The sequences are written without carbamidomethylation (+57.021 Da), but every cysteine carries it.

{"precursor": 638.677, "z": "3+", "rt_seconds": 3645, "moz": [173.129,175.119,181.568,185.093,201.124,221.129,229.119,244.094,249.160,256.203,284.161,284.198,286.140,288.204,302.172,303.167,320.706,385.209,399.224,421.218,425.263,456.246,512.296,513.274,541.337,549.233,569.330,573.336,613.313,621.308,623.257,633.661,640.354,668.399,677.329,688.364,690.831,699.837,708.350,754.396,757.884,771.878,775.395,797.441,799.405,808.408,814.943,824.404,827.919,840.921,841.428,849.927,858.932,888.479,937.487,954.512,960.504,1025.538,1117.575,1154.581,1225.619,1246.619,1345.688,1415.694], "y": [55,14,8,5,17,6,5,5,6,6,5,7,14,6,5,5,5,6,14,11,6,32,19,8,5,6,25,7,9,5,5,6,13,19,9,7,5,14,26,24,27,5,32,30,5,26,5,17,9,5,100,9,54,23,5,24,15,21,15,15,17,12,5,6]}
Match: K[+42.0106]DK[+42.0106]LVEYISNQSHLR - more likely than not, 75%; alternatively [+42.0106]-KDK[+42.0106]LVEYISNQSHLR - less likely, 10%
The peaks do not settle the modification site.
Species: Saccharomyces cerevisiae
Observed mass: 1913.009 Da
Peak assignments, taking the likeliest candidate: y1 175.119, y2 288.204, y3 425.263, y4 512.296, y5 640.354, y6 754.396, y7 841.428, y7(2+) 421.218, y8 954.512, y9 1117.575, y10 1246.619, y11 1345.688, y13(2+) 814.943, b2 286.140, b3 456.246, b4 569.330, b5 668.399, b6 797.441, b6(2+) 399.224, b7 960.504, y7-NH3 824.404, y8-NH3 937.487, a4 541.337, int. IS-CO 173.129, int. IS 201.124, int. VE 229.119, int. K[+42.0106]L-CO 256.203, int. K[+42.0106]L 284.198

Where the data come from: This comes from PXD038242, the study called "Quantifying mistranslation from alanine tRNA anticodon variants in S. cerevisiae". The sample originates from Saccharomyces cerevisiae. Sample conditions: material: cells; medium: medium lacking leucine and uracil. Peptides were generated by digestion with trypsin. Instrument: Orbitrap Eclipse, HCD.